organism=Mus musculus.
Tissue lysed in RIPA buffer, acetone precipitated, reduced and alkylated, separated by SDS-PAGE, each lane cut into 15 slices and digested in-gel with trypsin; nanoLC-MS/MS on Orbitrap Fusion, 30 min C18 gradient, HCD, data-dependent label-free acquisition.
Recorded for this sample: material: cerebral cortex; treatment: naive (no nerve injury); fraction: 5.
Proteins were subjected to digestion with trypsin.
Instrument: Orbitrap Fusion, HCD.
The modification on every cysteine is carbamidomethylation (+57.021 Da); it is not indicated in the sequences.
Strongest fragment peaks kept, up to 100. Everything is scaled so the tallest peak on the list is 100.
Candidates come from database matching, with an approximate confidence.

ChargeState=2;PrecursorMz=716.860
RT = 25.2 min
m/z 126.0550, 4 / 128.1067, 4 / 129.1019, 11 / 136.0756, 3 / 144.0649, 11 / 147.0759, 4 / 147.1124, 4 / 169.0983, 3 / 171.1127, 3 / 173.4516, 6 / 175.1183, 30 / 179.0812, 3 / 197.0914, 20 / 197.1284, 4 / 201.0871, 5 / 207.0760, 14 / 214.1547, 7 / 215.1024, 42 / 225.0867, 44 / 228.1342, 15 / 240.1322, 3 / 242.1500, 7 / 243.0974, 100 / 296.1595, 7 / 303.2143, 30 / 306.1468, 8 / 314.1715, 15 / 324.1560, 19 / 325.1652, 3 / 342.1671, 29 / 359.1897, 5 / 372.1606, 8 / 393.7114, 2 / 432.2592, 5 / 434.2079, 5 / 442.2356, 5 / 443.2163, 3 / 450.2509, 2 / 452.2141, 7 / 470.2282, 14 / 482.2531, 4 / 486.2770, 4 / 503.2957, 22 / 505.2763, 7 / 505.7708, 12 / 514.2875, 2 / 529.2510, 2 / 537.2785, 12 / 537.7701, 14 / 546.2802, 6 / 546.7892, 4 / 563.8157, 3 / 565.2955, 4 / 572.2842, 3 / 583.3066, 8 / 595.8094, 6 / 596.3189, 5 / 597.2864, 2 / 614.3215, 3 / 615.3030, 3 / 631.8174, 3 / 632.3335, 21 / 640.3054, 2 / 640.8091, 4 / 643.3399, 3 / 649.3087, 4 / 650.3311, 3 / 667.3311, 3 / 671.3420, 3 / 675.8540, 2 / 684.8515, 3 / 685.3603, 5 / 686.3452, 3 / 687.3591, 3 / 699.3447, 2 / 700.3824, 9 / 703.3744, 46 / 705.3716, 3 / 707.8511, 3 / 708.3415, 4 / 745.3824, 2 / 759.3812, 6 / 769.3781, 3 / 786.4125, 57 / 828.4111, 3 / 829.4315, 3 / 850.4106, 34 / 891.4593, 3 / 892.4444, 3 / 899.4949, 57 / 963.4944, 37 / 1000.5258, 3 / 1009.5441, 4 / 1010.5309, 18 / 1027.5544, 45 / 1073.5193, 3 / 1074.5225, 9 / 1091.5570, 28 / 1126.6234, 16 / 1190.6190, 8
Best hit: [+42.0106]-EAVQLM[+15.9949]AEAEKR (prob. 0.55)
Neutral mass: 1431.705 Da
Fragment matches: 175.1183 is y1, 303.2143 is y2, 432.2592 is y3, 503.2957 is y4, 632.3335 is y5, 703.3744 is y6, 850.4106 is y7, 963.4944 is y8, 482.2531 is y8(2+), 1091.5570 is y9, 546.2802 is y9(2+), 1190.6190 is y10, 595.8094 is y10(2+), 243.0974 is b2, 342.1671 is b3, 470.2282 is b4, 583.3066 is b5, 614.3215 is y5-H2O, 615.3030 is y5-NH3, 685.3603 is y6-H2O, 686.3452 is y6-NH3, 786.4125 is y7-CH4SO, 899.4949 is y8-CH4SO, 450.2509 is y8-CH4SO(2+), 1027.5544 is y9-CH4SO, 1074.5225 is y9-NH3, 537.2785 is y9-H2O(2+), 537.7701 is y9-NH3(2+), 1126.6234 is y10-CH4SO, 563.8157 is y10-CH4SO(2+), 225.0867 is b2-H2O, 324.1560 is b3-H2O, 452.2141 is b4-H2O, 565.2955 is b5-H2O, 144.0649 is a1, 215.1024 is a2, 314.1715 is a3, 707.8511 is prec-H2O(2+), 708.3415 is prec-NH3(2+), 171.1127 is int. AV, 201.0871 is int. AE, 214.1547 is int. QL-CO, 228.1342 is int. VQ, 242.1500 is int. QL